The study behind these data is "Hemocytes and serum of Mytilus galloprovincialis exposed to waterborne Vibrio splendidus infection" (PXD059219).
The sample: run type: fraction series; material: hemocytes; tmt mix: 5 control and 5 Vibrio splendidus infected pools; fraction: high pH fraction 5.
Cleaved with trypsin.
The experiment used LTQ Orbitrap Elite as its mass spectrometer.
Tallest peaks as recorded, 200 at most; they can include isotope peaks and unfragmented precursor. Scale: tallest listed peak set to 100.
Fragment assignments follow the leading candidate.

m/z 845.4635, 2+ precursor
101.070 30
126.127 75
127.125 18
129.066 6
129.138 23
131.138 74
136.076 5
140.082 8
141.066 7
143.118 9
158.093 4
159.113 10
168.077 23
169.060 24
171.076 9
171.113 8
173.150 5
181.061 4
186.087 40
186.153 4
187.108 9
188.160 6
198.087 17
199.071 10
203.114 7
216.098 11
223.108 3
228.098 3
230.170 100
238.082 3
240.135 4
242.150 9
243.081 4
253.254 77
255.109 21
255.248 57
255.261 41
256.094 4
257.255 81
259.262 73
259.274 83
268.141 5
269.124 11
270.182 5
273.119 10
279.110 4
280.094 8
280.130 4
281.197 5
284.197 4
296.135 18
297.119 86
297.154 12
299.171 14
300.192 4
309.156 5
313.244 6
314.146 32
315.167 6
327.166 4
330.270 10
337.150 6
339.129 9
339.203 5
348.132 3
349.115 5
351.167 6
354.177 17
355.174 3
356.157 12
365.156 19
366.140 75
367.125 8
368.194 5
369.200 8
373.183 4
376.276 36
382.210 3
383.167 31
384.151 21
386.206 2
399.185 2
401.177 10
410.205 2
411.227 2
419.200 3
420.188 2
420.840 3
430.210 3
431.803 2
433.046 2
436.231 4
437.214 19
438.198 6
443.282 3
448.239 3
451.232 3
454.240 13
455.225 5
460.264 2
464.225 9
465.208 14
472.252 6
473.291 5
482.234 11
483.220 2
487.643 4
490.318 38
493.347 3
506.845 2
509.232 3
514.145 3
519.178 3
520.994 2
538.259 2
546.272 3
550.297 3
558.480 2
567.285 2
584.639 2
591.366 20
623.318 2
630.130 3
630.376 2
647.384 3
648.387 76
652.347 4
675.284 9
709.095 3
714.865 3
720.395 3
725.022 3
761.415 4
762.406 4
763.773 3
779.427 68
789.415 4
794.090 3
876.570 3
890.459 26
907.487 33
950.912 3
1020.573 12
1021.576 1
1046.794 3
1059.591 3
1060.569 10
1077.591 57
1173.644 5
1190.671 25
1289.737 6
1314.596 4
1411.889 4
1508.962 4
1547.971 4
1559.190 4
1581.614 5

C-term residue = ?
It is lysine (K).

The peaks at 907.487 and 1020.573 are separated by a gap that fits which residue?
The interval measures 113.086 and matches leucine or isoleucine (L/I), residue mass 113.084.

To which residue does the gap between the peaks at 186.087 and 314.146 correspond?
Peak-to-peak difference 128.059; matches glutamine (Q), residue mass 128.059.

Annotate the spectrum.
376.276: y1 +K[TMT6plex]; 490.318: y2 +N; 591.366: y3 +T; 648.387: y4 +G; 779.427: y5 +M; 907.487: y6 +Q; 1020.573: y7 +L; 1077.591: y8 +G; 1190.671: y9 +I; 1289.737: y10 +V; 186.087: b2 +QG; 314.146: b3 +Q; 401.177: b4 +S; 473.291: y2-17; 630.376: y4-18; 761.415: y5-18; 762.406: y5-17; 890.459: y6-17; 1060.569: y8-17; 1173.644: y9-17; 168.077: b2-18; 169.060: b2-17; 296.135: b3-18; 297.119: b3-17; 383.167: b4-18; 384.151: b4-17; 482.234: b5-18; 483.220: b5-17; 101.070: a1; 158.093: a2; 373.183: a4; 143.118: int(IG-28); 159.113: int(SV-28); 171.113: int(IG); 187.108: int(SV); 198.087: int(QS-18); 216.098: int(QS); 242.150: int(LQ); 255.109: int(GQS-18); 270.182: int(VIG); 273.119: int(GQS); 284.197: int(IGL); 297.154: int(QSV-18); 299.171: int(GLQ); 300.192: int(SVI); 315.167: int(QSV); 430.210: int(GLQM); 230.170: whole tag; 126.127: tag reporter; 127.125: tag reporter; 129.138: tag reporter; 131.138: tag reporter; 1021.576: y7 iso1

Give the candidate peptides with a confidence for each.
QGQSVIGLQMGTNK[TMT6plex], probability 0.99

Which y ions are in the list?
y1, y2, y3, y4, y5, y6, y7, y8, y9 and y10.

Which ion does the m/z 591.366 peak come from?
The peak at m/z 591.366 belongs to y3, i.e. the last 3 residues (TNK), charge 1+.

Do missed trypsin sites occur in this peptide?
Missed cleavages: none.

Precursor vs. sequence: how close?
A theoretical m/z of 845.4614 puts the error at +2.5 ppm.